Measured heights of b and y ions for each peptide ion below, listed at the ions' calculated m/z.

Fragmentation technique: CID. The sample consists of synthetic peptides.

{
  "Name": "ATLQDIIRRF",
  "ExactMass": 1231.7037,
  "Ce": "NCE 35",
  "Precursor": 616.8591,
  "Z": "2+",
  "mz_array": [166.086, 173.092, 286.176, 322.187, 352.732, 410.245, 414.235, 474.275, 478.288, 529.262, 530.817, 534.320, 581.341, 591.373, 642.346, 704.457, 755.430, 819.484, 911.531, 947.542, 1067.632],
  "intensity_array": [1, 1, 1, 12, 76, 11, 4, 5, 2, 17, 11, 100, 6, 5, 5, 35, 3, 5, 11, 1, 3],
  "label": ["y1", "b2", "b3", "y2", "y5^2", "y6^2", "b4", "y7^2", "y3", "b5", "y8^2", "b9^2", "y9^2", "y4", "b6", "y5", "b7", "y6", "b8", "y7", "b9"]
}

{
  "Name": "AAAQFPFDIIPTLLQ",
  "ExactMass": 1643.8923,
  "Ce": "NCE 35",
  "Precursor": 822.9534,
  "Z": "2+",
  "mz_array": [260.160, 342.177, 373.245, 474.292, 489.246, 571.345, 586.298, 684.429, 733.367, 797.513, 848.394, 912.540, 961.478, 1059.609, 1074.562, 1156.661, 1171.615, 1272.662, 1303.730, 1385.746, 1431.788, 1498.830, 1502.825],
  "intensity_array": [2, 2, 1, 1, 9, 85, 1, 35, 4, 1, 1, 2, 24, 1, 100, 16, 1, 2, 5, 9, 1, 10, 1],
  "label": ["y2", "b4", "y3", "y4", "b5", "y5", "b6", "y6", "b7", "y7", "b8", "y8", "b9", "y9", "b10", "y10", "b11", "b12", "y11", "b13", "y12", "b14", "y13"]
}

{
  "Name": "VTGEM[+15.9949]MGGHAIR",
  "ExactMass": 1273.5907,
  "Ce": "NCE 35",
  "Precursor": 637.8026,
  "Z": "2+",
  "mz_array": [201.123, 258.145, 288.203, 305.675, 359.240, 371.195, 387.187, 444.713, 494.205, 496.299, 509.234, 534.223, 537.745, 550.747, 553.320, 588.268, 610.342, 665.263, 722.285, 741.382, 779.306, 888.418, 916.365, 987.402, 1017.460, 1074.482, 1100.486, 1175.530],
  "intensity_array": [4, 1, 12, 1, 19, 1, 5, 16, 1, 12, 5, 6, 100, 1, 16, 81, 50, 4, 2, 29, 2, 25, 13, 8, 2, 17, 20, 1],
  "label": ["b2", "b3", "y2", "y6^2", "y3", "y7^2", "b4", "y8^2", "b10^2", "y4", "y9^2", "b5", "y10^2", "b11^2", "y5", "y11^2", "y6", "b6", "b7", "y7", "b8", "y8", "b9", "b10", "y9", "y10", "b11", "y11"]
}

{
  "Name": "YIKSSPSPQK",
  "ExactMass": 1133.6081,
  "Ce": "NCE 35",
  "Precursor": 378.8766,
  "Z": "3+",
  "mz_array": [138.089, 147.113, 186.616, 203.128, 230.132, 246.644, 275.171, 277.155, 278.658, 290.160, 322.174, 338.687, 365.690, 372.224, 382.203, 405.250, 429.738, 459.256, 486.280, 492.282, 494.759, 556.309, 579.314, 643.341, 676.366, 730.373, 763.398, 858.468, 860.451, 971.552],
  "intensity_array": [1, 6, 10, 1, 1, 1, 4, 31, 81, 25, 2, 19, 2, 86, 1, 2, 100, 23, 30, 2, 13, 18, 26, 1, 1, 3, 4, 1, 1, 1],
  "label": ["y2^2", "y1", "y3^2", "b3^2", "y4^2", "b4^2", "y2", "b2", "y5^2", "b5^2", "y6^2", "b6^2", "y7^2", "y3", "b7^2", "b3", "y8^2", "y4", "y9^2", "b4", "b9^2", "y5", "b5", "y6", "b6", "y7", "b7", "y8", "b8", "y9"]
}

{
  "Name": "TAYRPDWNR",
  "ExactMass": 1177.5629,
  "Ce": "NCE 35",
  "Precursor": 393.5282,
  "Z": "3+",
  "mz_array": [145.085, 173.092, 175.119, 238.124, 246.632, 289.162, 295.158, 336.155, 344.164, 352.672, 422.215, 445.711, 475.241, 492.257, 503.746, 539.265, 590.268, 687.321, 704.336, 890.416, 1004.458],
  "intensity_array": [11, 12, 2, 1, 1, 1, 1, 1, 1, 1, 2, 1, 6, 1, 100, 10, 1, 1, 1, 1, 1],
  "label": ["y2^2", "b2", "y1", "y3^2", "b4^2", "y2", "b5^2", "b3", "y5^2", "b6^2", "y6^2", "b7^2", "y3", "b4", "y7^2", "y8^2", "y4", "y5", "b6", "b7", "b8"]
}

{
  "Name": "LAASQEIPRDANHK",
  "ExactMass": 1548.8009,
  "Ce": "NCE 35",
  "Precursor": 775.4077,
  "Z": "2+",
  "mz_array": [256.166, 284.172, 343.198, 398.215, 419.220, 469.252, 471.256, 483.772, 540.283, 584.279, 600.299, 604.313, 633.826, 647.829, 683.347, 702.355, 713.383, 718.866, 740.380, 810.436, 837.433, 950.517, 966.537, 1079.559, 1081.564, 1152.601, 1207.618, 1266.644, 1294.650, 1365.687, 1403.703],
  "intensity_array": [6, 9, 20, 60, 1, 34, 8, 2, 10, 12, 15, 2, 6, 5, 16, 69, 26, 16, 15, 2, 100, 28, 9, 20, 75, 9, 2, 37, 5, 3, 21],
  "label": ["b3", "y2", "b4", "y3", "y7^2", "y4", "b5", "b9^2", "y9^2", "y5", "b6", "y10^2", "b12^2", "y11^2", "y12^2", "b13^2", "b7", "y13^2", "y6", "b8", "y7", "y8", "b9", "y9", "b10", "b11", "y10", "b12", "y11", "y12", "b13"]
}

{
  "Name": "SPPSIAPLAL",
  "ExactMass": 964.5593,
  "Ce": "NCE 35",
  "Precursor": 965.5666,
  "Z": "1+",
  "mz_array": [282.145, 316.223, 369.177, 413.276, 482.261, 484.313, 553.298, 597.397, 650.351, 684.429, 763.435, 781.482, 834.472, 878.535],
  "intensity_array": [4, 1, 4, 33, 7, 30, 85, 3, 10, 1, 28, 23, 100, 8],
  "label": ["b3", "y3", "b4", "y4", "b5", "y5", "b6", "y6", "b7", "y7", "b8", "y8", "b9", "y9"]
}

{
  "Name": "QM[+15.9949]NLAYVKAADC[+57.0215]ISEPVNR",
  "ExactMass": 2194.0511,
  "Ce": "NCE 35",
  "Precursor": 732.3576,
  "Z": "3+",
  "mz_array": [243.145, 276.101, 289.162, 307.666, 351.182, 388.230, 390.144, 407.725, 485.283, 503.228, 518.268, 545.253, 574.265, 580.772, 611.300, 614.326, 616.290, 680.338, 701.358, 729.872, 737.329, 791.374, 811.404, 814.442, 836.397, 846.922, 855.895, 903.464, 904.421, 953.956, 960.486, 964.492, 974.472, 1010.977, 1035.529, 1089.499, 1106.566, 1160.536, 1221.593, 1231.574, 1494.708, 1710.783],
  "intensity_array": [2, 4, 3, 1, 1, 1, 2, 1, 69, 5, 1, 9, 5, 1, 24, 25, 7, 23, 100, 1, 5, 6, 40, 21, 7, 84, 5, 3, 6, 1, 17, 4, 59, 4, 2, 16, 3, 7, 3, 5, 1, 1],
  "label": ["y4^2", "b2", "y2", "y5^2", "y6^2", "y3", "b3", "y7^2", "y4", "b4", "b9^2", "y9^2", "b5", "y10^2", "b11^2", "y5", "y11^2", "y12^2", "y6", "y13^2", "b6", "b14^2", "y14^2", "y7", "b7", "y15^2", "b15^2", "y16^2", "b16^2", "b17^2", "y17^2", "b8", "y8", "b18^2", "b9", "y9", "b10", "y10", "b11", "y11", "b13", "b15"]
}

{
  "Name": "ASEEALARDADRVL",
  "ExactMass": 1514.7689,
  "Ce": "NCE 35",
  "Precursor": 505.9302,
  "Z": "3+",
  "mz_array": [159.076, 231.170, 287.171, 288.119, 344.685, 387.271, 414.714, 417.162, 422.735, 458.254, 472.228, 488.199, 502.298, 514.796, 550.315, 565.260, 573.336, 601.283, 614.836, 643.310, 672.320, 679.357, 688.362, 692.844, 722.873, 828.421, 844.464, 915.501, 943.448],
  "intensity_array": [4, 1, 1, 2, 1, 4, 26, 5, 12, 31, 8, 9, 1, 13, 35, 1, 5, 4, 51, 1, 9, 100, 20, 9, 23, 1, 1, 1, 1],
  "label": ["b2", "y2", "y5^2", "b3", "y6^2", "y3", "b8^2", "b4", "y7^2", "y8^2", "b9^2", "b5", "y4", "y9^2", "y10^2", "b11^2", "y5", "b6", "y11^2", "b12^2", "b7", "y12^2", "y6", "b13^2", "y13^2", "b8", "y7", "y8", "b9"]
}

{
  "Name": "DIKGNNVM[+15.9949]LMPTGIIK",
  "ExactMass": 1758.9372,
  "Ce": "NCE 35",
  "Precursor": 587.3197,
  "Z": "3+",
  "mz_array": [187.144, 229.118, 260.197, 266.179, 314.705, 357.213, 371.198, 373.281, 380.225, 414.235, 436.767, 444.716, 501.258, 510.285, 528.278, 531.350, 559.819, 566.778, 615.305, 628.403, 642.321, 665.828, 694.339, 702.373, 741.389, 750.881, 759.443, 766.420, 807.423, 822.962, 872.527, 888.424, 1001.508, 1019.563, 1118.631, 1132.549, 1229.602],
  "intensity_array": [1, 2, 4, 1, 6, 19, 17, 1, 8, 1, 17, 31, 35, 29, 3, 2, 29, 79, 1, 100, 16, 1, 1, 9, 15, 8, 46, 12, 6, 1, 26, 7, 6, 20, 1, 1, 1],
  "label": ["y3^2", "b2", "y2", "y5^2", "y6^2", "b3", "b7^2", "y3", "y7^2", "b4", "y8^2", "b8^2", "b9^2", "y9^2", "b5", "y5", "y10^2", "b10^2", "b11^2", "y6", "b6", "b12^2", "b13^2", "y13^2", "b7", "b14^2", "y7", "y14^2", "b15^2", "y15^2", "y8", "b8", "b9", "y9", "y10", "b10", "b11"]
}

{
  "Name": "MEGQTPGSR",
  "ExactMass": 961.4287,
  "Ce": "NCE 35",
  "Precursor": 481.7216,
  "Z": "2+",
  "mz_array": [175.119, 259.140, 261.090, 262.151, 318.112, 319.172, 323.169, 351.680, 416.201, 416.225, 517.273, 547.218, 644.271, 645.331, 701.292, 702.353, 788.324, 831.396],
  "intensity_array": [29, 6, 36, 99, 1, 3, 3, 30, 13, 13, 15, 22, 3, 8, 48, 100, 18, 2],
  "label": ["y1", "y5^2", "b2", "y2", "b3", "y3", "y6^2", "y7^2", "y8^2", "y4", "y5", "b5", "b6", "y6", "b7", "y7", "b8", "y8"]
}

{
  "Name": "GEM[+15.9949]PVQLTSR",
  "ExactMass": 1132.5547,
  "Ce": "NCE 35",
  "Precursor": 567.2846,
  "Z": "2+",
  "mz_array": [175.119, 187.071, 262.151, 302.674, 334.107, 352.208, 363.199, 400.735, 431.159, 474.253, 476.283, 530.228, 538.774, 604.341, 658.286, 703.410, 771.371, 800.462, 872.418, 947.498, 959.450],
  "intensity_array": [1, 1, 4, 1, 20, 1, 10, 1, 1, 98, 12, 9, 1, 17, 6, 3, 7, 100, 4, 5, 1],
  "label": ["y1", "b2", "y2", "y5^2", "b3", "y6^2", "y3", "y7^2", "b4", "y8^2", "y4", "b5", "y9^2", "y5", "b6", "y6", "b7", "y7", "b8", "y8", "b9"]
}

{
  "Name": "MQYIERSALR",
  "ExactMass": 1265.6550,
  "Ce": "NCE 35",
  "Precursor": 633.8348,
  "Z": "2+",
  "mz_array": [260.106, 288.203, 301.690, 359.240, 366.212, 411.202, 423.170, 446.272, 454.718, 490.237, 504.285, 536.254, 546.779, 568.315, 602.373, 665.296, 731.416, 821.397, 844.500, 908.429, 979.467, 1007.563, 1092.551, 1135.622],
  "intensity_array": [47, 6, 27, 8, 2, 3, 47, 44, 2, 2, 18, 6, 4, 17, 58, 7, 5, 18, 5, 6, 25, 7, 100, 1],
  "label": ["b2", "y2", "y5^2", "y3", "y6^2", "b6^2", "b3", "y4", "b7^2", "b8^2", "y8^2", "b4", "b9^2", "y9^2", "y5", "b5", "y6", "b6", "y7", "b7", "b8", "y8", "b9", "y9"]
}

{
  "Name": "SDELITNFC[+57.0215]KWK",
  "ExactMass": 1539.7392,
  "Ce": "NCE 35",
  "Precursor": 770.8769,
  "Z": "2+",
  "mz_array": [332.109, 333.192, 441.718, 445.193, 461.287, 492.242, 548.784, 558.277, 605.326, 621.318, 659.325, 669.847, 697.824, 727.361, 773.368, 882.429, 920.436, 983.477, 1080.467, 1096.561, 1208.562, 1209.645, 1338.688, 1394.641],
  "intensity_array": [21, 18, 2, 31, 6, 3, 7, 10, 16, 17, 5, 57, 8, 15, 1, 26, 8, 100, 7, 39, 7, 7, 1, 15],
  "label": ["b3", "y2", "y6^2", "b4", "y3", "y7^2", "y8^2", "b5", "y9^2", "y4", "b6", "y10^2", "b11^2", "y11^2", "b7", "y6", "b8", "y7", "b9", "y8", "b10", "y9", "y10", "b11"]
}